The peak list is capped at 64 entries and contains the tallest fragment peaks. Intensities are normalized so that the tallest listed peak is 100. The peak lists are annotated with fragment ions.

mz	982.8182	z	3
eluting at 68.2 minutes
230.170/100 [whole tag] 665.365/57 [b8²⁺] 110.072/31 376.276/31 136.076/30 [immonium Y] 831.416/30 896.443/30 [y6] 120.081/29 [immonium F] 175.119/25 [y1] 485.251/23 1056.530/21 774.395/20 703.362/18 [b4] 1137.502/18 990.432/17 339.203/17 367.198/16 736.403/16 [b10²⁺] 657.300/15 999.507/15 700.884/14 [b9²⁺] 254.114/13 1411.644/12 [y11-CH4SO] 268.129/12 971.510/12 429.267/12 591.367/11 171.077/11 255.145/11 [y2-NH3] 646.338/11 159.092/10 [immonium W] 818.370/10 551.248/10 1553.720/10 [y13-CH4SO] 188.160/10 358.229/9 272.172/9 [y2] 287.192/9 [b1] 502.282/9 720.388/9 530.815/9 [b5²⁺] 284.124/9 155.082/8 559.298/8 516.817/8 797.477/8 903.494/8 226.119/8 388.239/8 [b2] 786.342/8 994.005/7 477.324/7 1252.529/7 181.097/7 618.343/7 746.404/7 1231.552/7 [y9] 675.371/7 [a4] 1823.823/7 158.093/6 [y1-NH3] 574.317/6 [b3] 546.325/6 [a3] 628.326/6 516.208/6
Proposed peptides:
#1 [TMT6plex]-GTWEK[TMT6plex]PGDAAPM[Oxidation]GYDFWYQPR 99%
Share of listed intensity explained: 45%
Bonds covered: 12 of 20
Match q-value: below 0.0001
Protein match: Methanethiol oxidase (Selenbp1, P17563)
Position in protein: 175-195
Organism: Mus musculus
Neutral mass: 2945.433 Da
Order taken from the database: P6-D8, P11-M12, G13-D15, F16-Q19

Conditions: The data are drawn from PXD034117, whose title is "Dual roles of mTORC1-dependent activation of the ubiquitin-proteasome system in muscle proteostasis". The sample was sourced from Mus musculus. Sample conditions: material: skeletal muscle. Protein cleavage by trypsin. The data come from Q Exactive HF.